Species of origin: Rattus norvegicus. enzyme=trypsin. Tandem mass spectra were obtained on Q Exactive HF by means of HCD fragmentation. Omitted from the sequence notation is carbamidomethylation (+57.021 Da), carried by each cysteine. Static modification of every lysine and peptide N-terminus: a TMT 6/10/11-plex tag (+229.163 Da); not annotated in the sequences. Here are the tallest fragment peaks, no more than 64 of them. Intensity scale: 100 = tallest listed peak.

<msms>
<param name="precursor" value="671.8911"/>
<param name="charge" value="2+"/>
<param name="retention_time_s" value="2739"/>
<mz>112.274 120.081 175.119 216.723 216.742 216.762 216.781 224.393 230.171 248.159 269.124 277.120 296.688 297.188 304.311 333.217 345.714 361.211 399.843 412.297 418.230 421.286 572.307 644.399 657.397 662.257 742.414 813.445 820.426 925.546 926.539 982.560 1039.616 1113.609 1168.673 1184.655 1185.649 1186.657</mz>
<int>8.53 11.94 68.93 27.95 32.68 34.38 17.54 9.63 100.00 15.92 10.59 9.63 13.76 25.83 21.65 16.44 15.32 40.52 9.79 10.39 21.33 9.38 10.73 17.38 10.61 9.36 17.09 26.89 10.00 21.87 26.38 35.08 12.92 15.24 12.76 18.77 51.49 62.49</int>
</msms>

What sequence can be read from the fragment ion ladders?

The neutral mass calculated from the precursor m/z 671.8911 and charge 2+ is 1341.768 Da.

The y series goes from the C-terminus, and its starting value is water plus a proton (19.018):
y1 175.119: +156.101 = R
y? 925.546: +750.427 = a gap (residues unknown)
y? 982.560: +57.014 = G
From the last y ion to the whole peptide (MH+): 360.21 = M with the terminal +229.16

b ions read from the N-terminal end; the starting point is a proton (1.007):
b1 361.211: +360.204 = M with the terminal +229.16
b2 418.230: +57.019 = G
b4 572.307: +154.077 = a gap that fits G + P (order open)
b6 742.414: +170.107 = a gap that fits A + V, or G + L/I (order open)
b7 813.445: +71.031 = A
b8 926.539: +113.094 = L/I
b9 1039.616: +113.077 = L/I
b10 1168.673: +129.057 = E
From the last b ion to the whole peptide (MH+ - H2O): 156.09 = R

Combined: MG[154.077 Da][170.107 Da]ALLER. These steps give only the mass of each gap. L stands for leucine or isoleucine, which have the same mass.

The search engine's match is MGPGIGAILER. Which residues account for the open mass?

The gap of 154.077 is PG, calculated 154.074.
The gap of 170.107 is IG, calculated 170.106.
The peptide's calculated mass is 1341.764 Da.

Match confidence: confident
Identified fragments: {"230.17": "whole tag", "175.12": "y1", "361.21": "b1", "982.56": "y10", "813.45": "b7", "926.54": "b8", "925.55": "y9", "418.23": "b2", "742.41": "b6", "333.22": "a1", "1039.62": "b9", "1168.67": "b10", "572.31": "b4"}